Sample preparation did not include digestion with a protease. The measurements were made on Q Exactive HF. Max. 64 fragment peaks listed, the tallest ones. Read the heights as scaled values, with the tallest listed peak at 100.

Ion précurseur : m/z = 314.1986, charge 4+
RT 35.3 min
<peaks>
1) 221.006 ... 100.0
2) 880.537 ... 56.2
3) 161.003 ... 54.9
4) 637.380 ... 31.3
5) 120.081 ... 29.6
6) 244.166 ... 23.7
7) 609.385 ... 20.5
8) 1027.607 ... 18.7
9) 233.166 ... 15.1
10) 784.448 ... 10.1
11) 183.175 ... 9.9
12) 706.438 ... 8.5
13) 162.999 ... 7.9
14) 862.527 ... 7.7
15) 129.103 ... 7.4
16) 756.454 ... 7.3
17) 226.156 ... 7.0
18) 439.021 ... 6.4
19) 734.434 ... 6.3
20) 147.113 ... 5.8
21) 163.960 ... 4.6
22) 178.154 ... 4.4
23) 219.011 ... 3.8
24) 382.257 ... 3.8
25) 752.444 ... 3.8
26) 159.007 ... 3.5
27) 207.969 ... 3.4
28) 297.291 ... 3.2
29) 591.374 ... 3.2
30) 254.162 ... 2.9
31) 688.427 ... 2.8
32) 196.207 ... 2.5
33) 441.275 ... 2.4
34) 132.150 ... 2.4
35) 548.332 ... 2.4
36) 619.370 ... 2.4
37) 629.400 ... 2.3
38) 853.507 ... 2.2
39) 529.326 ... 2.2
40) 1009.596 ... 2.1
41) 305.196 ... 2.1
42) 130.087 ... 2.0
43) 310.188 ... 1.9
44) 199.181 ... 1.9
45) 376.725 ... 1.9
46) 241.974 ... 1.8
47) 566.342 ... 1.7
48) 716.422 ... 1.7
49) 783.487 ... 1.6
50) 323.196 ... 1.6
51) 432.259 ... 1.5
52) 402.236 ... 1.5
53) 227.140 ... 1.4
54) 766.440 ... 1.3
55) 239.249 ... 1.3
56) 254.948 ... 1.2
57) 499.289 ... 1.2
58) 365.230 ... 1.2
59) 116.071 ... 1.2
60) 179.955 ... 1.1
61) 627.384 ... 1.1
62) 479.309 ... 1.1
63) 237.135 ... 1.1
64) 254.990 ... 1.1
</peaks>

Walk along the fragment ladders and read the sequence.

The precursor is at m/z 314.1986, its charge is 4+, and its neutral mass is 1252.765 Da.

The y ladder begins at 19.018 (water plus a proton) and is read from the C-terminus:
y1 147.113: +128.095 = K
y2 244.166: +97.053 = P
y4 402.236: +158.070 = a gap that fits A + S, or G + T (order open)
y5 499.289: +97.053 = P
y6 627.384: +128.095 = K
y7 783.487: +156.103 = R
y8 880.537: +97.050 = P
y9 1027.607: +147.070 = F
Final y -> MH+: 226.17 = perhaps L/I + L/I

Partial sequence: [226.17 Da]FPRKP[158.070 Da]PK.

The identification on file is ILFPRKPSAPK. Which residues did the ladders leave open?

226.17: IL, 226.168 by calculation
158.070: SA, 158.069 by calculation
Its calculated mass is 1252.766 Da, and the precursor gives 1252.765.

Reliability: 99%
Peak labels:
m/z 120.081: Imm-F
m/z 129.103: y1-H2O
m/z 130.087: y1-NH3
m/z 147.113: y1
m/z 199.181: a2
m/z 226.156: y2-H2O
m/z 227.140: y2-NH3
m/z 244.166: y2
m/z 305.196: b5-H2O^2+
m/z 382.257: internal PRK
m/z 402.236: y4
m/z 432.259: y8-NH3^2+
m/z 479.309: internal PRKP
m/z 499.289: y5
m/z 529.326: internal FPRK
m/z 566.342: internal PRKPS
m/z 609.385: b5-H2O
m/z 627.384: y6
m/z 637.380: internal PRKPSA
m/z 783.487: y7
m/z 862.527: y8-H2O
m/z 880.537: y8
m/z 1009.596: y9-H2O
m/z 1027.607: y9